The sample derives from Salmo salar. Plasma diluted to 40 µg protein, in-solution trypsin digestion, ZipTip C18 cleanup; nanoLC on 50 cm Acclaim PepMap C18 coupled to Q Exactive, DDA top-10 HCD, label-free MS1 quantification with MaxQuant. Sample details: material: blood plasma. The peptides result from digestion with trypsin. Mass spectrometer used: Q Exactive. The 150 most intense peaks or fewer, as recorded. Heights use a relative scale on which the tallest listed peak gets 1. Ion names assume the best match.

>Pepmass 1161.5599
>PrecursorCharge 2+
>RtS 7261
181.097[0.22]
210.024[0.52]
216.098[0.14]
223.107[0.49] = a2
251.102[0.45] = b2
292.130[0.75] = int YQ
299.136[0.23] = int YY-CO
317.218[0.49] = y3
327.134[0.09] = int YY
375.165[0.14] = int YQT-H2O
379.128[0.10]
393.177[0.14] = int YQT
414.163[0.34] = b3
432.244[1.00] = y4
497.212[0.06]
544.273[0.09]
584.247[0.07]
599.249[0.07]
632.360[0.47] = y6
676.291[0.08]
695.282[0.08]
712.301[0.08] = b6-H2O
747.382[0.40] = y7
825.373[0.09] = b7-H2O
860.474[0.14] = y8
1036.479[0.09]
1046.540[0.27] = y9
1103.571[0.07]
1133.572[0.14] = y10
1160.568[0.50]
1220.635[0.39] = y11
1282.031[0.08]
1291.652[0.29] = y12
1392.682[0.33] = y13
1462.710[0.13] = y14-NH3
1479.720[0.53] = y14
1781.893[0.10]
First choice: SYYQTSISTASSWLDSIDGLK
ID confidence: 0.99
Could also be: none
Elemental formula: C103H156N24O37; Precursor mass error: -0.5 ppm; Intensity explained: 76%; Bonds covered: 13 of 20; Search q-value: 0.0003; Source protein: Apolipoprotein C-II (LOC106605686, A0A1S3RXS9); Protein positions: 127-147; Organism: Salmo salar; Neutral mass: 2321.105 Da; Residues whose order the peaks leave open: S1-Y2, Q4-I7, S16-I17, G19-K21